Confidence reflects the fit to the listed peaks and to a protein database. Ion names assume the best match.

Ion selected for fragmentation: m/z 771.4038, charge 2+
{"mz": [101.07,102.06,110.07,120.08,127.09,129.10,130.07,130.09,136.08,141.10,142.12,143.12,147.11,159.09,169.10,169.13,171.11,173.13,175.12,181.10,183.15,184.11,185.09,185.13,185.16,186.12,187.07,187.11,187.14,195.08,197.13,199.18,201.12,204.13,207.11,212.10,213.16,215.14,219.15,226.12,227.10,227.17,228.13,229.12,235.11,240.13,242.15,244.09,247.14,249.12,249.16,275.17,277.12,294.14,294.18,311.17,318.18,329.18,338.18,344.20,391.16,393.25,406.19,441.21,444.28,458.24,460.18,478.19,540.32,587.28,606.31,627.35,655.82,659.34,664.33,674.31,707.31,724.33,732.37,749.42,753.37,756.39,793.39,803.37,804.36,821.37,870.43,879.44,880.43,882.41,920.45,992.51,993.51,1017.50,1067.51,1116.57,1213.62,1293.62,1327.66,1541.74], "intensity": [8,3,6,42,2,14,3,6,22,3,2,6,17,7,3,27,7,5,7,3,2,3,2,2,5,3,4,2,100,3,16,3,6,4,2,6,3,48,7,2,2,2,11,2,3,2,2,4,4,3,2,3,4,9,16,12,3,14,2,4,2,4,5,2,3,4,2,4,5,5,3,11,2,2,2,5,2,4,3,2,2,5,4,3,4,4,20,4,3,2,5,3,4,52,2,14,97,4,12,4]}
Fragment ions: 102.06 [imm E], 120.08 [imm F], 129.10 [y1-H2O], 130.09 [y1-NH3], 147.11 [y1], 184.11 [internal-NP-CO], 187.14 [a2], 197.13 [b2-H2O], 207.11 [internal-SF-CO], 212.10 [internal-NP], 215.14 [b2], 219.15 [internal-VF-CO], 228.13 [internal-LN], 235.11 [internal-SF], 244.09 [internal-NE], 247.14 [internal-VF], 294.18 [y2], 311.17 [b3-H2O], 329.18 [b3], 344.20 [internal-PVF], 391.16 [internal-FNE], 393.25 [y3], 458.24 [internal-NPVF], 478.19 [internal-FNES], 540.32 [y4], 587.28 [internal-PVFNE], 627.35 [y5], 655.82 [y11-NH3^2+], 674.31 [internal-PVFNES], 756.39 [y6], 870.43 [y7], 1017.50 [y8], 1116.57 [y9], 1213.62 [y10], 1327.66 [y11]
Likeliest peptide: TLNPVFNESFVFK (99%)
Calculated mass: 1540.7926 Da | Precursor mass error: +0.3 ppm | Matched intensity: 68% | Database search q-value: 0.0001 | From protein: Synaptotagmin-2 isoform X1 (syt2b, A0AC58JWG8) | Location: 213-225 | Species: Danio rerio | Precursor neutral mass: 1540.793 Da | Order not fixed by the main ion series: T1-L2

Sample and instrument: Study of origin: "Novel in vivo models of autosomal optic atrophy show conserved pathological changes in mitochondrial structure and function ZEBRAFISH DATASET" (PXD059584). Species: Danio rerio. The study tests how loss of Opa1, the gene behind autosomal optic atrophy, affects mitochondrial proteins in vivo, using zebrafish opa1 crispant larvae. Heads of opa1 crispant and buffer-injected control larvae at about 123 hours post fertilisation were compared by label-free proteomics. Sample conditions: material: larval heads. Proteins were cut into peptides with trypsin. Data acquired on Q Exactive. The peak lists were processed by MaxQuant, which moves fragments of known charge to their 1+ m/z.